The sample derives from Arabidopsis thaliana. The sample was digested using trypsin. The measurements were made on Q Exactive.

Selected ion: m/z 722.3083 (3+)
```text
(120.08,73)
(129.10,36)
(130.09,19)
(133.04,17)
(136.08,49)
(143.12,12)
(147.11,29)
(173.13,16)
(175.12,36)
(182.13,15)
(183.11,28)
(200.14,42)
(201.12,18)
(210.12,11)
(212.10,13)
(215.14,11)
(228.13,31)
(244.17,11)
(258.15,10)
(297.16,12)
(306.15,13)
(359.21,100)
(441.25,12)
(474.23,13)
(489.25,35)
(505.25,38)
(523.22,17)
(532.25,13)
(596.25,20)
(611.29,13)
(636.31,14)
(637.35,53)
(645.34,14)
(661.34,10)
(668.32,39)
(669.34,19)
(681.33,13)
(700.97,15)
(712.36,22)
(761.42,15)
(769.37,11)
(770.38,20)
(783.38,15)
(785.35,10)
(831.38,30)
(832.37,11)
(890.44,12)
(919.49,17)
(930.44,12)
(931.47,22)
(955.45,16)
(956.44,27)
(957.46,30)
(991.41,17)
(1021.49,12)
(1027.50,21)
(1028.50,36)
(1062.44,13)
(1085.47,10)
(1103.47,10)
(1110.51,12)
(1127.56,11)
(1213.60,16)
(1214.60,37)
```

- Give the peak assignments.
  y1 +R at 175.12 | y3 +PS at 359.21 | y4 +D at 474.23 | y5 +H at 611.29 | y5^2+ at 306.15 | y6 +G at 668.32 | y7 +Y at 831.38 | y8 +C(+57.02) at 991.41 | y9 +A at 1062.44 | b5 at 596.25 | b9 at 1103.47 | b6-64 at 645.34 | b9-18 at 1085.47 | b10-64 at 1110.51 | p-64^3+ at 700.97 | imm. F at 120.08 | imm. C(cam) at 133.04 | imm. Y at 136.08

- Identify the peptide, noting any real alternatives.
  (-17.03)-QM(+15.99)SLHLC(+57.02)SFAC(+57.02)YGHDPSR, confident, 99%

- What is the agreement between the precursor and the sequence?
  Computed m/z 722.3048, giving +4.9 ppm error.

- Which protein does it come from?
  Oil body-associated protein 2A (OBAP2A, Q941A4), residues 48 to 65.